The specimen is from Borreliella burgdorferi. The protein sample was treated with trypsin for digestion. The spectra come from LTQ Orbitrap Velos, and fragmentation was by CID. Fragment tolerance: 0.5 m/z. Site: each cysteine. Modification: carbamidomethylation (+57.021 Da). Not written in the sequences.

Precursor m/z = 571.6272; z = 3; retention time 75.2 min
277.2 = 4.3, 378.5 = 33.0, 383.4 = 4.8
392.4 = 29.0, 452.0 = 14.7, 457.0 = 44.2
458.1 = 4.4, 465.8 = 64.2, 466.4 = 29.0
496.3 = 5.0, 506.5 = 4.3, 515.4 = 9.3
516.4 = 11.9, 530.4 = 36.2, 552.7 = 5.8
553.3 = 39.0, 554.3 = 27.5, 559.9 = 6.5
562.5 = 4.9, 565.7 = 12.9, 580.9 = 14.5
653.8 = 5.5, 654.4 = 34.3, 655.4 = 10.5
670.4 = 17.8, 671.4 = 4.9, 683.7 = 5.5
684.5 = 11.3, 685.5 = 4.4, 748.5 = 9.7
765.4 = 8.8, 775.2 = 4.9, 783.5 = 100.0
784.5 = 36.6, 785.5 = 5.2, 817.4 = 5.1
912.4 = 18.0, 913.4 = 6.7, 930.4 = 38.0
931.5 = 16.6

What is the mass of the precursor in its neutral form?
The calculation (m/z − 1.00728) × 3 returns 1711.860 Da.

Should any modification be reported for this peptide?
The answer is no.

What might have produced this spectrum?
IGRDELVFETGFMAK
Certainty: 0.99

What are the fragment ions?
[(496.3, "y4"), (553.3, "y5"), (654.4, "y6"), (930.4, "y8"), (515.4, "y9^2"), (684.5, "b6"), (530.4, "b9^2"), (580.9, "b10^2"), (748.5, "b13^2"), (506.5, "y9-18^2"), (392.4, "y7^2 or b7^2"), (457.0, "b8-18^2 or y8-18^2"), (465.8, "y8^2 or b8^2"), (765.4, "y7-18 or b7-18"), (783.5, "y7 or b7"), (565.7, "p-18^3"), (655.4, "y6+i"), (685.5, "b6+i"), (931.5, "y8+i")]

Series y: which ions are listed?
y4, y5, y6, y8 and y9.

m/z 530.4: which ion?
mz=530.4; ion=b9^2; description=the first 9 residues (IGRDELVFE), charge 2+

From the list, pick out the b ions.
b6, b9, b10 and b13.

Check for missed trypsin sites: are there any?
1 altogether: after R3.